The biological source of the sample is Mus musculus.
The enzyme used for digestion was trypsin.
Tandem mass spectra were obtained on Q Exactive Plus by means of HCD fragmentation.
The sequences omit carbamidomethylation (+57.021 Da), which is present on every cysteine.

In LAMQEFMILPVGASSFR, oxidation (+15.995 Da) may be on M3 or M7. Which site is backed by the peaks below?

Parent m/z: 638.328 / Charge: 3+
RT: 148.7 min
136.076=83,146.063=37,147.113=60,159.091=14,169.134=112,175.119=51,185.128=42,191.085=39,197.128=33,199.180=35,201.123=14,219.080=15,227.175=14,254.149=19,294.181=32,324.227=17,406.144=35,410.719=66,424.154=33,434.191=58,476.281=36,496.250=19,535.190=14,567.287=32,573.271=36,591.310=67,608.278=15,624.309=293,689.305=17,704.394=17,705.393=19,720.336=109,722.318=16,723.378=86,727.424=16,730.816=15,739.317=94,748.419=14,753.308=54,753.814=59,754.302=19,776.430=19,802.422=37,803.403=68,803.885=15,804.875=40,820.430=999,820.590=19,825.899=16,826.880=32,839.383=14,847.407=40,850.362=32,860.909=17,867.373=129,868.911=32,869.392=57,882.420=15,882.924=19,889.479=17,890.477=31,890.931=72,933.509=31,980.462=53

The site that agrees with b5 at 573.271 and b6 at 720.336 is M7 and not M3. The site turns out to be M7: LAMQEFM[Oxidation]ILPVGASSFR.

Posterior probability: 0.99
What each peak is: 820.430 = y8, 624.309 = y6, 867.373 = b7, 169.134 = internal-PV-CO, 720.336 = b6, 723.378 = y7, 803.403 = y8-NH3, 410.719 = y8 2+, 980.462 = b8, 175.119 = y1, 185.128 = b2, 802.422 = y8-H2O, 573.271 = b5, 199.180 = internal-IL-CO, 406.144 = internal-EFM[Oxidation]-H2O, 424.154 = internal-EFM[Oxidation], 197.128 = internal-PV, 567.287 = y5, 933.509 = y9, 254.149 = internal-PVG, 496.250 = y4, 324.227 = internal-ILP, 839.383 = a7, 227.175 = internal-IL